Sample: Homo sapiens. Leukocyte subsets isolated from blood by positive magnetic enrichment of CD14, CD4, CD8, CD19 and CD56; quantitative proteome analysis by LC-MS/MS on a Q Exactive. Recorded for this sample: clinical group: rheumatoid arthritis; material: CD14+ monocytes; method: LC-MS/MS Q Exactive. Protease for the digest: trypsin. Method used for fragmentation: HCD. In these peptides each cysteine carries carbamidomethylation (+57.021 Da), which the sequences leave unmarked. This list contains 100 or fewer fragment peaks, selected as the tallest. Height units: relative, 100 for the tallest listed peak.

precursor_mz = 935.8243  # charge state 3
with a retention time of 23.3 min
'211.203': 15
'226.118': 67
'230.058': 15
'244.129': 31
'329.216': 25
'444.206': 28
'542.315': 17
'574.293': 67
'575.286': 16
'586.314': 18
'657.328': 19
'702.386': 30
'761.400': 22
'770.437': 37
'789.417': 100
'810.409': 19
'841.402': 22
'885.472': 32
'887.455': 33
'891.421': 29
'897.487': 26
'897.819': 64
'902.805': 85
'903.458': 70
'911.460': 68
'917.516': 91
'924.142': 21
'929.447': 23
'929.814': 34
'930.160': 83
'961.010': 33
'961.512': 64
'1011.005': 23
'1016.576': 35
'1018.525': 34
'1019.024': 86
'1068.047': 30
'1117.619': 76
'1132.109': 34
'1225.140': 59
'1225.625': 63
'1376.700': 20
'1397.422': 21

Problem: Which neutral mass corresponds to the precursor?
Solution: Computed: 2804.451 Da. Method: (m/z − 1.00728) × 3.

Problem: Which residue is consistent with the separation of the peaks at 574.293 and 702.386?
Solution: A residue mass of 128.095, that of lysine (K), matches the observed gap of 128.093.

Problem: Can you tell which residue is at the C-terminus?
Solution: K = lysine.

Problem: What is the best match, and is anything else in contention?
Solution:
1) VSGLGEKVDVGKDQEFTVKSKGAGGQGK (confidence 99%)

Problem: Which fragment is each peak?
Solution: 574.293 is y7+; 702.386 is y8+; 789.417 is y9+; 917.516 is y10+; 1016.576 is y11+; 1117.619 is y12+; 761.400 is y15++; 911.460 is y18++; 961.010 is y19++; 1018.525 is y20++; 1068.047 is y21++; 1132.109 is y22++; 1225.140 is y24++; 902.805 is y27+++; 244.129 is b3+; 770.437 is b8+; 885.472 is b9+; 1376.700 is y14-NH3+; 810.409 is y16-NH3++; 226.118 is b3-H2O+; 929.814 is precursor-H2O+++; 930.160 is precursor-NH3+++; 329.216 is TVK internal; 961.512 is y19++ isotope